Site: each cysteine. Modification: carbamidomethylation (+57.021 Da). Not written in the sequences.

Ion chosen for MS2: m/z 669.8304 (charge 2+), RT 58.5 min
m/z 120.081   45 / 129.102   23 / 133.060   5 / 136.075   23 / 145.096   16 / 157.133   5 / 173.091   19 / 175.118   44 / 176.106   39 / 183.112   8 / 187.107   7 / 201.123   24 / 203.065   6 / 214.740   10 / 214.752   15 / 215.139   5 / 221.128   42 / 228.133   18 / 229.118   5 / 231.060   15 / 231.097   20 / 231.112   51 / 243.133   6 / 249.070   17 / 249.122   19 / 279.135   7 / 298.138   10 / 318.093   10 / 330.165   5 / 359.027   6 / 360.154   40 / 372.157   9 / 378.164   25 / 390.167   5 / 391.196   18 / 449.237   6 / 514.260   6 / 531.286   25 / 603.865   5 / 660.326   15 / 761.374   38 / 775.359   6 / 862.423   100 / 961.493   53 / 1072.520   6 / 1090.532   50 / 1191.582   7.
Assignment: FTEVTTEQLDR, very strong
PTMs: none
Theoretical neutral mass: 1337.6463 Da
Bonds covered: 8 of 10
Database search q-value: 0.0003
Protein match: Golgin subfamily A member 6-like protein 22 (AWC38_SpisGene11543, A0A2B4S5M1)
Position in protein: 644-654
Protein's organism: Stylophora pistillata
Precursor neutral mass: 1337.646 Da
Labelled peaks: y1 at 175.118, y4 at 531.286, y5 at 660.326, y6 at 761.374, y7 at 862.423, y8 at 961.493, y9 at 1090.532, y10 at 1191.582, b2 at 249.122, b3 at 378.164, y4-NH3 at 514.260, y9-H2O at 1072.520, b2-H2O at 231.112, b3-H2O at 360.154, a2 at 221.128, int. VT-H2O at 183.112, int. VT at 201.123, int. EV at 229.118, int. TE at 231.097, int. TEV at 330.165, imm. F at 120.081

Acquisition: The protease here was trypsin. Tandem mass spectra were obtained on Q Exactive HF.